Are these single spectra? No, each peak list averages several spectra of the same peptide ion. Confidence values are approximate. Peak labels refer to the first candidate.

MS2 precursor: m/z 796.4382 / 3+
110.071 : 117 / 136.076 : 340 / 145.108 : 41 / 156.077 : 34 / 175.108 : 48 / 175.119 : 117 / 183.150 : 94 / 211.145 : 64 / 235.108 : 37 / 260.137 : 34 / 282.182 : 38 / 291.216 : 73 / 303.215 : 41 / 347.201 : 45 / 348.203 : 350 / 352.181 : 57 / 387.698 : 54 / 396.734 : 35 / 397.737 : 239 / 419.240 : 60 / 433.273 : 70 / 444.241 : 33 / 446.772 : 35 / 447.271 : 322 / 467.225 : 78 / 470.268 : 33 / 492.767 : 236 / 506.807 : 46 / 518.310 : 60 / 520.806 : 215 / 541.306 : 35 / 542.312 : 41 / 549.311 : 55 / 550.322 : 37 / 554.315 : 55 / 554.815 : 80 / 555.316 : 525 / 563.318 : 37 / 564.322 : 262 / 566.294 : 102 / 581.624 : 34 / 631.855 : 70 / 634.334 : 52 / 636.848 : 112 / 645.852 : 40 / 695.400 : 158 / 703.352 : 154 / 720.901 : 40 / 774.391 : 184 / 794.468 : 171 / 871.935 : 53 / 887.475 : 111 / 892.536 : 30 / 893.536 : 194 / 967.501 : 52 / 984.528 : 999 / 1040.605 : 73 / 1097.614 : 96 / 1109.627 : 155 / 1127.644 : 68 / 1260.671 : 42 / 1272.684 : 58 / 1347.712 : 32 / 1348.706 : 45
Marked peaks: y1 (175.119), y3 (467.225), y4 (566.294), y5 (703.352), y5^2 (352.181), y6 (774.391), y6^2 (387.698), y7 (887.475), y7^2 (444.241), y8 (984.528), y8^2 (492.767), y9 (1097.614), y9^2 (549.311), y10 (1260.671), y11 (1347.712), b3 (695.400), b3^2 (348.203), b4 (794.468), b4^2 (397.737), b5 (893.536), b5^2 (447.271), b6 (1040.605), b6^2 (520.806), b7 (1127.644), b7^2 (564.322), b8^2 (645.852), y8-NH3 (967.501), b7-H2O (1109.627), b7-H2O^2 (555.316), b8-H2O (1272.684), b8-H2O^2 (636.848), int LP-CO (183.150), int LP (211.145), int FS (235.108), int PLA (282.182), int PLAH (419.240), int PLAHV (518.310), imm(H) (110.071), imm(Y) (136.076), intact tag (145.108), y11+i (1348.706)
Sequences that fit:
- (+144.10)-K(+144.10)YDVVFSYLPLAHVYER | 99%
Theoretical neutral mass: 2386.2929 Da; Backbone bonds with an ion: 13 of 16; Stretches of unproven order: K1-D3, Y15-E16

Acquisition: Origin (species): Plasmodium falciparum. Acquired with HCD fragmentation.